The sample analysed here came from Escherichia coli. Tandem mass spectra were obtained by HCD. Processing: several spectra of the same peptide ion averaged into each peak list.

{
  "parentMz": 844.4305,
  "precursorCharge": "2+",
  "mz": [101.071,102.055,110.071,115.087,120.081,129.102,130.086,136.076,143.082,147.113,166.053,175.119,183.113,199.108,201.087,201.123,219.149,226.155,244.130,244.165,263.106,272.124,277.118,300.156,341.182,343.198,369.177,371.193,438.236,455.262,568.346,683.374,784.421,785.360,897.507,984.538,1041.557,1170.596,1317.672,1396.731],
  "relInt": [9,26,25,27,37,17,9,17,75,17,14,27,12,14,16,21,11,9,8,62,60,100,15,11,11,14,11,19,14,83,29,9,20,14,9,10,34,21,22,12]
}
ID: AAEVFEGSITDLPNPK - 0.99
Modifications: none
Elemental formula: C75H118N18O26
Calculated monoisotopic mass: 1686.8465 Da
Share of listed intensity explained: 78%
Bonds covered: 13 of 15
Protein match: Dihydrolipoyl dehydrogenase (lpdA, P0A9P0)
Residues whose order the peaks leave open: P13-N14
Peak annotations: 272.124 b3, 455.262 y4, 143.082 b2, 244.165 y2, 120.081 imm F, 1041.557 y10, 568.346 y5, 115.087 a2, 102.055 imm E, 1317.672 y12, 1170.596 y11, 201.123 internal SI, 784.421 y7, 371.193 b4, 129.102 y1-H2O, 147.113 y1, 201.087 internal AE, 277.118 internal FE, 438.236 y4-NH3, 343.198 a4, 183.113 internal SI-H2O, 300.156 internal AEV, 341.182 y3-NH3, 984.538 y9, 226.155 y2-H2O, 897.507 y8, 130.086 y1-NH3, 683.374 y6, 244.130 a3